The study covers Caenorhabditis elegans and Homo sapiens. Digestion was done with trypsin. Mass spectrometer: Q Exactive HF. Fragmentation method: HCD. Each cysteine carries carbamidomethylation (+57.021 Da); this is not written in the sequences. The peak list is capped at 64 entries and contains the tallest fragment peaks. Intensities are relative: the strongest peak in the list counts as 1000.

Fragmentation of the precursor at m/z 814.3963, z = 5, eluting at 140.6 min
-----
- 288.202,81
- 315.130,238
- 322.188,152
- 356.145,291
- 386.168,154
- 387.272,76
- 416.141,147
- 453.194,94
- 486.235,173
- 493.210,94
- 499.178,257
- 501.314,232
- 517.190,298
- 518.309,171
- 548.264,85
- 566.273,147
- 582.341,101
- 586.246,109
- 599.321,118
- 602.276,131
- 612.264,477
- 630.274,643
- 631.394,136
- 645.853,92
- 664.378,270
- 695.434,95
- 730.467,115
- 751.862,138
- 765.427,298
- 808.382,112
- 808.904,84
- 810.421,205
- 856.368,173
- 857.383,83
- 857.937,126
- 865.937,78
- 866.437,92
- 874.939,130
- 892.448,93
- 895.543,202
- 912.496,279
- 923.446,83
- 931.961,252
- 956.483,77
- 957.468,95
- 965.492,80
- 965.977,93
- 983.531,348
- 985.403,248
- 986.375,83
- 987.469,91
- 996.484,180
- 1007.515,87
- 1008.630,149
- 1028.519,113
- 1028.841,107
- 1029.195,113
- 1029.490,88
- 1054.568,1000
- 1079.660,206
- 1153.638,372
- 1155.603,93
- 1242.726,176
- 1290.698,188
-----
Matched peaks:
mz,ion
288.20,y2
387.27,y3
501.31,y4
664.38,y5
765.43,y6
912.50,y7
983.53,y8
1054.57,y9
1153.64,y10
1290.70,y11
645.85,y11++
810.42,y14++
874.94,y15++
931.96,y16++
996.48,y17++
1028.52,y27+++
416.14,b3
517.19,b4
630.27,b5
856.37,b7
985.40,b8
493.21,b8++
751.86,b13++
857.94,b15++
965.49,b17++
865.94,y15-H2O++
923.45,y16-NH3++
987.47,y17-H2O++
453.19,b4-CH4SO
499.18,b4-H2O
566.27,b5-CH4SO
612.26,b5-H2O
892.45,b16-H2O++
956.48,b17-H2O++
602.28,a5
322.19,internal LAH
356.15,internal PEE
518.31,internal PVLAH
631.39,internal PVLAHI
866.44,y15-H2O++ iso1
What it could be:
1. M[Oxidation]MHTIPEEPVLAHIVSQM[Oxidation]ENESNQHVAAFTYNVLR, probability 75%
2. MM[Oxidation]HTIPEEPVLAHIVSQM[Oxidation]ENESNQHVAAFTYNVLR, probability 25%
Positional isomers that this scan does not fully resolve.